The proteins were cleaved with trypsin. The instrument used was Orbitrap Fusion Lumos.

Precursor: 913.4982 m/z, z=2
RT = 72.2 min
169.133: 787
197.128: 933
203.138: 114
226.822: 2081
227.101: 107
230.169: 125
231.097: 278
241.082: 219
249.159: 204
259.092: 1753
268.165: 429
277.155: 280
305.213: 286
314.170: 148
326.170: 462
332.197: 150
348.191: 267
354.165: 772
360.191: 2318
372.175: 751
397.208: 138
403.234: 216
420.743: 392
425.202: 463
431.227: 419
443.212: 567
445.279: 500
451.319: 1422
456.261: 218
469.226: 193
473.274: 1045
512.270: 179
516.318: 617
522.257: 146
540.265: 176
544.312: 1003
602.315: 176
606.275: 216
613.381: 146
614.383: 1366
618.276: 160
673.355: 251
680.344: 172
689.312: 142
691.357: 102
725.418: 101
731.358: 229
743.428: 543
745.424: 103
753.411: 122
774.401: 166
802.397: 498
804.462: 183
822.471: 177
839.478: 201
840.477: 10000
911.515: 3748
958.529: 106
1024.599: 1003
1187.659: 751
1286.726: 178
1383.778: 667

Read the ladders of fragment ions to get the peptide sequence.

The precursor is at m/z 913.4982, its charge is 2+, and its neutral mass is 1824.982 Da.

Take water plus a proton (19.018) as the start and read the y series from the C-terminus:
y1 451.319: +432.301 = K(+304.21)
y2 614.383: +163.064 = Y
y3 743.428: +129.045 = E
y4 840.477: +97.049 = P
y5 911.515: +71.038 = A
y6 1024.599: +113.084 = L/I
y7 1187.659: +163.060 = Y
y8 1286.726: +99.067 = V
y9 1383.778: +97.052 = P
From the last y ion to the whole peptide (MH+): 442.21 = a gap that this step does not resolve

Series: b; read from: N-terminus; start: a proton (1.007):
b2 259.092: +258.085 = perhaps E + E
b3 372.175: +113.083 = L/I
b4 443.212: +71.037 = A
b5 540.265: +97.053 = P
b7 802.397: +262.132 = a gap that could be V + Y

What the steps support is <258.085>LAPVYLAPEYK(tmtpro); they leave the rest open. Any L could be I.

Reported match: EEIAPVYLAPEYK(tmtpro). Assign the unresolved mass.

258.085 Da is EE, whose residues add up to 258.085.
The peptide's calculated mass is 1824.983 Da.

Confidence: 0.99
Matched peaks:
mz,ion
169.133,internal PV-CO
197.128,internal PV
227.101,internal PE
231.097,a2
241.082,b2-H2O
249.159,internal YL-CO
259.092,b2
268.165,internal APV
277.155,internal YL
305.213,cleaved tag
314.170,internal EIA
348.191,internal YLA
354.165,b3-H2O
360.191,internal PVY
372.175,b3
425.202,b4-H2O
431.227,internal APVY
443.212,b4
451.319,y1
473.274,internal PVYL
512.270,a5
522.257,b5-H2O
540.265,b5
544.312,internal PVYLA
614.383,y2
725.418,y3-H2O
743.428,y3
774.401,a7
802.397,b7
822.471,y4-H2O
840.477,y4
911.515,y5
1024.599,y6
1187.659,y7
1286.726,y8
1383.778,y9